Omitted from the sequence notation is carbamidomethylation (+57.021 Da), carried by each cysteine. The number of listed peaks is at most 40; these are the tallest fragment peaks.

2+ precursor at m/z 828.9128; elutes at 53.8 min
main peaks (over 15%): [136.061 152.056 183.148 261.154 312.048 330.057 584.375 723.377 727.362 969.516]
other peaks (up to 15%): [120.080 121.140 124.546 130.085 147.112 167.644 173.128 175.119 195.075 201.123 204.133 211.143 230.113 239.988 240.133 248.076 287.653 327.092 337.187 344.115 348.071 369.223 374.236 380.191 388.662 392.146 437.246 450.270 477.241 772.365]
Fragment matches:
147.11 y1 +K
204.13 y2 +G
261.15 y3 +G
374.24 y4 +L
584.38 y6 +PL
969.52 y10
772.37 y16 2+
211.14 b2 +LP
450.27 b5 +PAA
130.09 y1-NH3
723.38 y16-H3PO4 2+
183.15 a2
240.13 internal PAA
337.19 internal PPAA
Proposed peptide: LPPAAAS(ph)PGACPLLGGK
P(correct): 99%
Close rivals: none close
Modified residues: phosphorylation on S7 | Calculated monoisotopic mass: 1655.8106 Da | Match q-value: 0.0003 | From protein: Axin-2 (AXIN2, Q9Y2T1) | Position in protein: 487-503 | Observed mass: 1655.811 Da | Stretches of unproven order: P3-A5, A6-S7, P8-C11, P12-L13

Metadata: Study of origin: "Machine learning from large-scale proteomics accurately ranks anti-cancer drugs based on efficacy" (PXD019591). The sample is from Homo sapiens. Sample details: material: cancer cell line. Digestion was done with trypsin. For these measurements the instrument was Q Exactive Plus.